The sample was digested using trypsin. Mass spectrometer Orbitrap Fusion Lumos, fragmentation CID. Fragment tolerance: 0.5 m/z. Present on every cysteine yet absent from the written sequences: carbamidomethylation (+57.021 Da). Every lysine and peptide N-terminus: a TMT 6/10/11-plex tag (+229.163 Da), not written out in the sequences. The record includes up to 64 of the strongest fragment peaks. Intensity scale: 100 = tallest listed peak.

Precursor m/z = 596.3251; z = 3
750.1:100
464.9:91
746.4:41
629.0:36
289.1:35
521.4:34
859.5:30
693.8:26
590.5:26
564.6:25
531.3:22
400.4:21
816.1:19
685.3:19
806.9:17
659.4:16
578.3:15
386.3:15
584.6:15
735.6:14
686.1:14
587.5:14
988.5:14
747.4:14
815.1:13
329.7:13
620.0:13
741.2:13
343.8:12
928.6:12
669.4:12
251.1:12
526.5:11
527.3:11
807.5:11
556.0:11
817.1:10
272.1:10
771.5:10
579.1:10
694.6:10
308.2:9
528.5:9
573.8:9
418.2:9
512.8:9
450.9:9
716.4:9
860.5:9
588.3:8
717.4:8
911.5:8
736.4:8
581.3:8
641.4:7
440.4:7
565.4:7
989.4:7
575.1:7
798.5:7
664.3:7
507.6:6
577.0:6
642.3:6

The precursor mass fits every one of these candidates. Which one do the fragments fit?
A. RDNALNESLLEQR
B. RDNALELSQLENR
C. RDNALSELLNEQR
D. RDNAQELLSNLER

RDNALELSQLENR, option B. The b and y ions that match come to 11 for A, 22 for B, 12 for C and 9 for D.

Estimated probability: 0.99
Fragment annotation: y2-NH3 272.1 | y2 289.1 | b3^2 308.2 | b4^2 343.8 | b1 386.3 | b5^2 400.4 | y3 418.2 | b6^2 464.9 | b7^2 521.4 | y4 531.3 | b8-H2O^2 556.0 | precursor-H2O^3 590.5 | b9-H2O^2 620.0 | b9^2 629.0 | y5-H2O 641.4 | y5 659.4 | b10^2 685.3 | y6 746.4 | y6 M+1 747.4 | b11^2 750.1 | b12^2 806.9 | y7 859.5 | y7 M+1 860.5 | b6 928.6 | y8 988.5 | y8 M+1 989.4